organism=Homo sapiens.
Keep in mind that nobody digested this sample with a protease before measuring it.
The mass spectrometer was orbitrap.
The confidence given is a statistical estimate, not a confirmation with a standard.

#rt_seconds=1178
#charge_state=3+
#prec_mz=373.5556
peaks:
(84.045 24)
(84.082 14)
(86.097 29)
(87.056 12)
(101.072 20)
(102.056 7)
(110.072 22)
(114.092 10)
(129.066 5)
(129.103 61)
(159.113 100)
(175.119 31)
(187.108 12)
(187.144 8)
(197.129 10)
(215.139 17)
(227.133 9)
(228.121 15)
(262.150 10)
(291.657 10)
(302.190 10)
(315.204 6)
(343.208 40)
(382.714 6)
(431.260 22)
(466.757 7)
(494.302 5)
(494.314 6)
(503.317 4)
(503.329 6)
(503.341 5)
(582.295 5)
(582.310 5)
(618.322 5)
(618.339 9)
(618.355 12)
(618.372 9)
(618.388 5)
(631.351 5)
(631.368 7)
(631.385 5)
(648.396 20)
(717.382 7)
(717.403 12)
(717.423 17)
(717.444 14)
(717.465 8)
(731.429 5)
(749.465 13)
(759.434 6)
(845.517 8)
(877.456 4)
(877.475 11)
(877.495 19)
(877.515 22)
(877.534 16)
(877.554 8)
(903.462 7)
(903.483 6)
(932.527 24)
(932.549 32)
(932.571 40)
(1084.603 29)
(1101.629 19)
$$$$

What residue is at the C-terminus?
Arginine [R].

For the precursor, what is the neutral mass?
Subtract 1.00728 from the m/z and multiply the result by 3: 1117.645 Da.

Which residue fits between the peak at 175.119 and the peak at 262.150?
Between the peaks lies a gap of 87.031, matching serine (S), for which the residue mass is 87.032.

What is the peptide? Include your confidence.
#1 SVSKVDKISR (confidence 0.99)

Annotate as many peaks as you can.
175.119: y1, 262.150: y2, 503.329: y4, 618.355: y5, 717.423: y6, 845.517: y7, 932.549: y8, 187.108: b2, 159.113: a2, 315.204: internal VSK, 84.082: imm. K-NH3, 86.097: imm. L/I

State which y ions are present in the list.
y1, y2, y4, y5, y6, y7 and y8.

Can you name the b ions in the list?
b2.